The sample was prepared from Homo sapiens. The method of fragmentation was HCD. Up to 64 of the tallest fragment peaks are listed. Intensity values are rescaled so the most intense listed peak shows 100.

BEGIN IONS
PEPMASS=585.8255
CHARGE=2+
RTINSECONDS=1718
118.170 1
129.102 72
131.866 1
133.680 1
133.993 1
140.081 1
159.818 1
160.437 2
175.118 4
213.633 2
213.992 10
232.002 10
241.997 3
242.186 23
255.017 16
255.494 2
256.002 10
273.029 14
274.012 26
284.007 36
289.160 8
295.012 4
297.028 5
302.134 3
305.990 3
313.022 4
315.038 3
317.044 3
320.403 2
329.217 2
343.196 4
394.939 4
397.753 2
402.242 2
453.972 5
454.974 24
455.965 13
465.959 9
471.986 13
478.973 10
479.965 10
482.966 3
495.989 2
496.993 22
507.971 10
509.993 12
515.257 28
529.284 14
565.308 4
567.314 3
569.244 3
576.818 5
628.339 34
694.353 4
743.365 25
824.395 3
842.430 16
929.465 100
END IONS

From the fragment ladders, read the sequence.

Given a precursor m/z of 585.8255 and a charge of 2+, the neutral mass equals 1169.636 Da.

y ions read from the C-terminal end; the starting point is water plus a proton (19.018):
y1 175.118: +156.100 = R
y2 289.160: +114.042 = N
y4 515.257: +226.097 = a gap (could be E + P, in either order)
y5 628.339: +113.082 = L/I
y6 743.365: +115.026 = D
y7 842.430: +99.065 = V
y8 929.465: +87.035 = S
Delta (MH+ - last y): 241.18 = a gap (could be K + L/I, in either order)

The b series goes from the N-terminus, and its starting value is a proton (1.007):
b2 242.186: +241.179 = a gap (could be K + L/I, in either order)
b3 329.217: +87.031 = S

What the steps support is (241.179 Da)SVDL(226.097 Da)NR; they leave the rest open. L stands for leucine or isoleucine, which have the same mass.

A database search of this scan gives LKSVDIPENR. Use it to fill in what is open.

241.179: LK, 241.179 by calculation
226.097: PE, 226.095 by calculation
Peptide mass: 1169.640 Da (calculated).

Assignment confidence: 99%
Marked peaks: 175.118: y1; 289.160: y2; 515.257: y4; 628.339: y5; 743.365: y6; 842.430: y7; 929.465: y8; 529.284: y9^2+; 242.186: b2; 329.217: b3; 576.818: parent-H2O^2+; 302.134: int. SVD